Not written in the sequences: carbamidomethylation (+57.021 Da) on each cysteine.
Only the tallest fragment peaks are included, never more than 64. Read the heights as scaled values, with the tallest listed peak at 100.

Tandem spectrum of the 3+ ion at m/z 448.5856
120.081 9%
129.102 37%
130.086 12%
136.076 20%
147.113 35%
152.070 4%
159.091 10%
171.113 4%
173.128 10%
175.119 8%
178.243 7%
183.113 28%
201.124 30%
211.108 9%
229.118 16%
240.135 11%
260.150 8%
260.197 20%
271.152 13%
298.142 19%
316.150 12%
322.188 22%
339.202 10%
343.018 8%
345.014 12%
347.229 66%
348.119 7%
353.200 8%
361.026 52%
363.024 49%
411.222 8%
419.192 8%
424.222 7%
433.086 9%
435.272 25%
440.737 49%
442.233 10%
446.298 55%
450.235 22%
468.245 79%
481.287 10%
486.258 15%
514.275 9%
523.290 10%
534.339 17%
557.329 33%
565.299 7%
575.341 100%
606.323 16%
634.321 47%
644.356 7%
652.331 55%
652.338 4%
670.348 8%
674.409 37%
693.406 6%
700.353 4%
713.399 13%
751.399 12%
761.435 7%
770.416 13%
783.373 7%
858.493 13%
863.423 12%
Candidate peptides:
  EVKEPSVEVSIK - high
Mods: none | Chemical formula: C59H102N14O21 | Matched intensity: 54% | Cleavages seen: 9 of 11 | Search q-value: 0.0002 | Protein match: Nesprin-1-like isoform X1 (LOC113497210, A0A7E5VVT2) | Protein's organism: Trichoplusia ni | Precursor neutral mass: 1342.735 Da | Residues whose order the peaks leave open: E1-V2, K3-E4
Peak labels: 129.102: y_1-H2O, 130.086: y_1-NH3, 147.113: y_1, 201.124: a_2, 211.108: b_2-H2O, 229.118: b_2, 260.197: y_2, 298.142: internal-SVE-H2O, 316.150: internal-SVE, 339.202: b_3-H2O, 347.229: y_3, 442.233: internal-KEPS, 446.298: y_4, 468.245: b_4-H2O, 486.258: b_4, 557.329: y_5-H2O, 565.299: b_5-H2O, 575.341: y_5, 652.331: b_6-H2O, 670.348: b_6, 674.409: y_6, 751.399: b_7-H2O, 761.435: y_7, 858.493: y_8

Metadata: Species in the dataset: Spodoptera frugiperda and Trichoplusia ni. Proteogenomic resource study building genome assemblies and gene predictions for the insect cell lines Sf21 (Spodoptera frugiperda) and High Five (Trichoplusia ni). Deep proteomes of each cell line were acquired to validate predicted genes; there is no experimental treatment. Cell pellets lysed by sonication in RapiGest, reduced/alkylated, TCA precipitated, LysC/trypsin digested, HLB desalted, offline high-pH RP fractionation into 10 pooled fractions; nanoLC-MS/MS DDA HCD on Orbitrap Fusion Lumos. The peptides result from digestion with trypsin. Fragments with a clear isotope pattern were recalculated as singly charged ions.